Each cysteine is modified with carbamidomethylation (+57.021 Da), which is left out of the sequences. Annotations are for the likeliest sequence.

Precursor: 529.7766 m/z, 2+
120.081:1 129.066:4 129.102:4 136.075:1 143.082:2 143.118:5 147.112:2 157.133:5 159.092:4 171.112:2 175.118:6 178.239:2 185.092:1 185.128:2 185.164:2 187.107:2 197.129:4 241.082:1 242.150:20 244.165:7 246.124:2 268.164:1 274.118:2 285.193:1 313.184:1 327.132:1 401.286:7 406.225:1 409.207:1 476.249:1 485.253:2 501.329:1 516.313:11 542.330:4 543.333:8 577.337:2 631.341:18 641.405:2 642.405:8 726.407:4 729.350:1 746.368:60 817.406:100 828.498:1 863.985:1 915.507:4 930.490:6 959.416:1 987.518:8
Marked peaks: y1 +R at 175.118, y3 +IL at 401.286, y4 +D at 516.313, y5 +D at 631.341, y6 +D at 746.368, y7 +A at 817.406, y7++ at 409.207, y8 +L at 930.490, y9 +G at 987.518, b2 +AG at 129.066, b3 +L at 242.150, b4 +A at 313.184, y6-NH3 at 729.350, y9-H2O++ at 485.253, a4 at 285.193, internal GL-CO at 143.118, internal LA-CO at 157.133, internal GL at 171.112, internal LA at 185.128
Putative peptide: AGLADDDILR
Reliability: confident, 99%
Theoretical neutral mass: 1057.5404 Da | Precursor mass error: -1.6 ppm | Backbone bonds with an ion: 8 of 9 | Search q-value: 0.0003 | Protein match: Vacuolar protein sorting-associated protein 13 (LOC113507727, A0A7E5X254) | Observed mass: 1057.539 Da | Residues the ladder does not order: none

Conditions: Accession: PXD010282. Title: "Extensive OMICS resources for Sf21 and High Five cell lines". Species in the dataset: Spodoptera frugiperda and Trichoplusia ni. Conditions of this sample: strain: High Five; material: cells; extract: tryptic peptides, high pH reversed-phase prefractionated; method: MaxQuant Andromeda peak list, HCD FTMS. Digestion: trypsin. Processing: isotope clusters collapsed and converted to charge 1; other peaks left as measured.